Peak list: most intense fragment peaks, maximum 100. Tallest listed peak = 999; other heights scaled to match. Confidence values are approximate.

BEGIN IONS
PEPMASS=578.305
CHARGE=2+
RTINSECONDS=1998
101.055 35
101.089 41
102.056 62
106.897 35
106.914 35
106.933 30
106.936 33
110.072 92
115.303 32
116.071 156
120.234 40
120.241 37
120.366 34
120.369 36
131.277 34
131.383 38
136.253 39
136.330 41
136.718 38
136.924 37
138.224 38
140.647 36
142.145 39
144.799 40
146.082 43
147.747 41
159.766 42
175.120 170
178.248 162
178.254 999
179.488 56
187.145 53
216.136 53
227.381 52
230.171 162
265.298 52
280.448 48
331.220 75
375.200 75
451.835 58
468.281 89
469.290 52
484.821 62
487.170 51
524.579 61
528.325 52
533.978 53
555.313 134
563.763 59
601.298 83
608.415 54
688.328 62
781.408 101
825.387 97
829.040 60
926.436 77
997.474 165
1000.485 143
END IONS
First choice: (+229.16)-THSPEAER
Estimated probability: 0.98
Formula: C45[13C]4H79N14[15N]O17 | Cleavages seen: 5 of 7 | Protein: Circadian input-output histidine kinase CikA (Dhaf_4541, B8FWP4) | Residues: 485-492 | Taxon: Desulfitobacterium hafniense | Stretches of unproven order: P4-E5, A6-E7
Fragment assignments:
102.056 → imm. E
110.072 → imm. H
175.120 → y1+
230.171 → tag ion
331.220 → b1+
375.200 → y3+
468.281 → b2+
555.313 → b3+
601.298 → y5+
688.328 → y6+
781.408 → b5+
825.387 → y7+

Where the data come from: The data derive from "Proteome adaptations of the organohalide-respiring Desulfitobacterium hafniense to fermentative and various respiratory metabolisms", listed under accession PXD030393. The sample under study is from Desulfitobacterium hafniense DCB-2. Conditions of this sample: strain: DCB-2; material: cells; extract: OFF-Gel peptide fraction; fraction: 05. The protein sample was treated with trypsin for digestion. Measured on Orbitrap Fusion Lumos (HCD).